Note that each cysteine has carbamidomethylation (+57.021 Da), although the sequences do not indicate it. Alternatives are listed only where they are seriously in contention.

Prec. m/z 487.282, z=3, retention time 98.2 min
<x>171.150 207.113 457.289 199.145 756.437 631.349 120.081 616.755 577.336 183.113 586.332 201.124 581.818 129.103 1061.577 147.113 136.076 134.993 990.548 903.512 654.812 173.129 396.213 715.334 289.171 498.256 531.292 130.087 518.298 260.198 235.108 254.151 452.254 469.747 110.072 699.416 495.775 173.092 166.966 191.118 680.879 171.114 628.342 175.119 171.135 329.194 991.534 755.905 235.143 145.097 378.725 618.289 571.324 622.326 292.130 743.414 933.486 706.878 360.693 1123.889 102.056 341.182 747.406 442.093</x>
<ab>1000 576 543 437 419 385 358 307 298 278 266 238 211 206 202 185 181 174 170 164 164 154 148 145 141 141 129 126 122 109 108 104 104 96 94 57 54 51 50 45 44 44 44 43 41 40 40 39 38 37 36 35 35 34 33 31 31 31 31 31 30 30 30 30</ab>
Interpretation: VVVTASFGIEPGRK
Confidence: 0.99
Alternatives: none in contention
Mods: none
Monoisotopic mass: 1458.8195 Da
Protein: Acyl-CoA synthetase short-chain family member 3, mitochondrial (Acss3, Q14DH7)
Measured neutral mass: 1458.824 Da
Assigned peaks: 147.113 = y1, 457.289 = y4, 586.332 = y5, 699.416 = y6, 756.437 = y7, 378.725 = y7^2+, 903.512 = y8, 452.254 = y8^2+, 990.548 = y9, 495.775 = y9^2+, 1061.577 = y10, 531.292 = y10^2+, 581.818 = y11^2+, 631.349 = y12^2+, 680.879 = y13^2+, 199.145 = b2, 129.103 = y1-H2O, 130.087 = y1-NH3, 743.414 = b8-H2O, 171.150 = a2, 145.097 = int TA-CO, 171.114 = int GI, 173.092 = int TA, 173.129 = int VT-CO, 183.113 = int VT-H2O, 201.124 = int VT, 207.113 = int SF-CO, 235.108 = int SF, 292.130 = int SFG, 102.056 = immonium E, 120.081 = immonium F

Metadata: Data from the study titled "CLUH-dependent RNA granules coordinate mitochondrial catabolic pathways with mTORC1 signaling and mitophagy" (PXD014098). The biological source of the sample is Mus musculus. Experimental condition: material: primary hepatocytes; genotype: liver-specific Cluh knockout. For digestion, trypsin was used. The instrument was Q Exactive, and the fragmentation method was HCD.